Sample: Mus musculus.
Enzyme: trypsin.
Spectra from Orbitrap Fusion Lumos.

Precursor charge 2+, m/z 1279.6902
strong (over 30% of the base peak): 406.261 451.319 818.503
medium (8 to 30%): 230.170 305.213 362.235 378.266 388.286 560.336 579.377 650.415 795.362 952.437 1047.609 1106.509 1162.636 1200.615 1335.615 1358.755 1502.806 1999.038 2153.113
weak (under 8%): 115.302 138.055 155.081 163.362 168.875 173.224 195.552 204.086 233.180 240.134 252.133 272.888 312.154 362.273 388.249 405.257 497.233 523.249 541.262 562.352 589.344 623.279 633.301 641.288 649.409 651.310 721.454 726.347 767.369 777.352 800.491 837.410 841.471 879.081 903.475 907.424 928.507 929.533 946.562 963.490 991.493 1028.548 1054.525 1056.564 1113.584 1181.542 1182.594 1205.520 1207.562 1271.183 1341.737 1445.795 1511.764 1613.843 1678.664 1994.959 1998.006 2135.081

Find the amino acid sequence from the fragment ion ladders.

The neutral mass is 2557.366 Da for the 2+ precursor at m/z 1279.6902.

Reading from the C-terminal end, the y series starts at water plus a proton (19.018):
y1 451.319: +432.301 = K(+304.21)
y2 579.377: +128.058 = Q
y3 650.415: +71.038 = A
y4 721.454: +71.039 = A
y5 818.503: +97.049 = P
y6 946.562: +128.059 = Q
y7 1047.609: +101.047 = T
y8 1162.636: +115.027 = D
y10 1358.755: +196.119 = a gap (could be P + V, in either order)
y11 1445.795: +87.040 = S
y12 1502.806: +57.011 = G
y ion 1999.038: +496.232 = residues left unassigned
y ion 2153.113: +154.075 = a gap (could be G + P, in either order)
MH+ exceeds the last y ion by 405.26, corresponding to T with the terminal +304.21

b ladder from the N-terminus, baseline proton = 1.007:
b1 406.261: +405.254 = T with the terminal +304.21
b3 560.336: +154.075 = a gap (could be G + P, in either order)
b ion 841.471: +281.135 = residues left unassigned
b ion 928.507: +87.036 = S
b ion 1056.564: +128.057 = Q
b ion 1113.584: +57.020 = G
b ion 1200.615: +87.031 = S
b ion 1511.764: +311.149 = residues left unassigned

Combined: (+304.21)-T<gap 154.075><gap 281.135>SQGS<gap 196.119>DTQPAAQK(+304.21). These steps give only the mass of each gap.

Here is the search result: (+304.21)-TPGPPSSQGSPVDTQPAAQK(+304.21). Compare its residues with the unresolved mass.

- PG: calculated 154.074, observed 154.075
- PPS: calculated 281.138, observed 281.135
- PV: calculated 196.121, observed 196.119
Calculated mass 2557.363 Da; observed 2557.366 Da.

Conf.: confident
Ions assigned: internal-PG 155.08 | internal-PAA 240.13 | internal-PGP 252.13 | whole tag 305.21 | internal-PVD 312.15 | a1+ 378.27 | b1+ 406.26 | y1+ 451.32 | internal-PPSSQ 497.23 | internal-PGPPSS 523.25 | internal-PVDTQ 541.26 | b3+ 560.34 | y2-NH3+ 562.35 | y2+ 579.38 | y3+ 650.42 | y4+ 721.45 | y5+ 818.50 | b6+ 841.47 | b7+ 928.51 | y6-NH3+ 929.53 | y6+ 946.56 | y7+ 1047.61 | b8+ 1056.56 | b9+ 1113.58 | y8+ 1162.64 | b10+ 1200.62 | precursor-NH3++ 1271.18 | y10-NH3+ 1341.74 | y10+ 1358.76 | y11+ 1445.80 | y12+ 1502.81 | b13+ 1511.76 | y13-NH3+ 1613.84 | y17+ 1999.04 | y19+ 2153.11